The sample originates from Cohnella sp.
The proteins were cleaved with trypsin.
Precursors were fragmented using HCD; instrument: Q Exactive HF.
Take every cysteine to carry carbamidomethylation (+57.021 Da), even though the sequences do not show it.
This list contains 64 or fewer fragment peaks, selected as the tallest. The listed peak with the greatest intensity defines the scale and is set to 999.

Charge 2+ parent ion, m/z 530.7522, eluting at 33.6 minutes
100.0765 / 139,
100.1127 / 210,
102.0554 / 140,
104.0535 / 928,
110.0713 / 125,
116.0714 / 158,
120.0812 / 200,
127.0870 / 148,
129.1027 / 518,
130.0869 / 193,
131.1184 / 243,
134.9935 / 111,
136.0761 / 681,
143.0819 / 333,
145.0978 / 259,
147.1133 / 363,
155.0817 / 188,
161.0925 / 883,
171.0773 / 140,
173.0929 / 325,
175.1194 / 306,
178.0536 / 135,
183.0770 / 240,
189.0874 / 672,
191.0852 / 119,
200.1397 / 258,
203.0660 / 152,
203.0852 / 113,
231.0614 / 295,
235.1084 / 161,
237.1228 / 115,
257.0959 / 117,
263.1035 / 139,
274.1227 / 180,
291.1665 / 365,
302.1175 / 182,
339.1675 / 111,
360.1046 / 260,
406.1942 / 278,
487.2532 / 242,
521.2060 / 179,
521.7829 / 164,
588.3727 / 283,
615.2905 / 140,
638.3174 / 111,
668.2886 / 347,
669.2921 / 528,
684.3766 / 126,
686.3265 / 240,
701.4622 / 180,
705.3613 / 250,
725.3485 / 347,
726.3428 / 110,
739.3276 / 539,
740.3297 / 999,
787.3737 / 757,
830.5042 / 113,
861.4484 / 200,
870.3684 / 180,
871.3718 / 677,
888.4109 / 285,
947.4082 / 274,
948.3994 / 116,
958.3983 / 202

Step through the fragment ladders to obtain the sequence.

Neutral mass 1059.490 Da (precursor m/z 530.7522, 2+).

Series: y; read from: C-terminus; start: water plus a proton (19.018):
y1 175.1194: +156.1016 = R
y ion 615.2905: +440.1711 = an open gap
y ion 686.3265: +71.0360 = A
y ion 787.3737: +101.0472 = T
y ion 947.4082: +160.0345 = C(+57.02)
What remains between the final y ion and the whole peptide (MH+)? 113.09 = L/I

These steps get as far as LCTA<440.1711>R, leaving the gaps open. Each L may be isoleucine.

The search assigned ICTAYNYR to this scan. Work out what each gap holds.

YNY accounts for the 440.1711 gap (calc. 440.170).
Peptide mass: 1059.481 Da (calculated).

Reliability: 0.99
Fragment assignments: 136.0761 imm. Y, 175.1194 y1, 274.1227 b2, 615.2905 y4, 686.3265 y5, 787.3737 y6, 947.4082 y7